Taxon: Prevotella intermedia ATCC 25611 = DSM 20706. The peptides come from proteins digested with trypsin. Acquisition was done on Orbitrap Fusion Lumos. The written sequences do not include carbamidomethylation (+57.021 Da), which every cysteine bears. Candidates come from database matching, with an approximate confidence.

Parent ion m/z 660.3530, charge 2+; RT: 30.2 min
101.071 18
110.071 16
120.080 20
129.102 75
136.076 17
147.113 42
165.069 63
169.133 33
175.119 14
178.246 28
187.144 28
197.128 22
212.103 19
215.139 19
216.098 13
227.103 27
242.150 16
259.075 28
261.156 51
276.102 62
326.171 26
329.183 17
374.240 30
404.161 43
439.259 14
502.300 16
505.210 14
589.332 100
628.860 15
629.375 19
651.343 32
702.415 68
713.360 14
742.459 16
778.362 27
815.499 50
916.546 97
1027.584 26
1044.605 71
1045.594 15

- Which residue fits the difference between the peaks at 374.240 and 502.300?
  It works out to 128.060, which fits glutamine (Q) (residue mass 128.059).

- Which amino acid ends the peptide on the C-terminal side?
  Lysine, symbol K.

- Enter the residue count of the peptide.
  11 amino acid residues.

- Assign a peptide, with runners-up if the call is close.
  - M[Oxidation]QQTLISQLNK - 99%

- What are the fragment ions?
  101.071  Imm-Q
129.102  y1-H2O
147.113  y1
187.144  internal TL-CO
197.128  internal TL-H2O
212.103  b2-CH4SO
215.139  internal TL
216.098  internal SQ
242.150  internal QL
259.075  b2-NH3
261.156  y2
276.102  b2
329.183  internal ISQ
374.240  y3
404.161  b3
502.300  y4
505.210  b4
589.332  y5
651.343  precursor-H2O²⁺
702.415  y6
713.360  b6-H2O
815.499  y7
916.546  y8
1027.584  y9-NH3
1044.605  y9

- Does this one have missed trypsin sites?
  It has none.

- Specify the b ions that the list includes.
  b2, b3 and b4.

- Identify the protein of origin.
  Uncharacterized protein (CTM46_05845, A0A2D3LK99), residues 55 to 65; the same sequence is also encoded elsewhere (other genes: 13).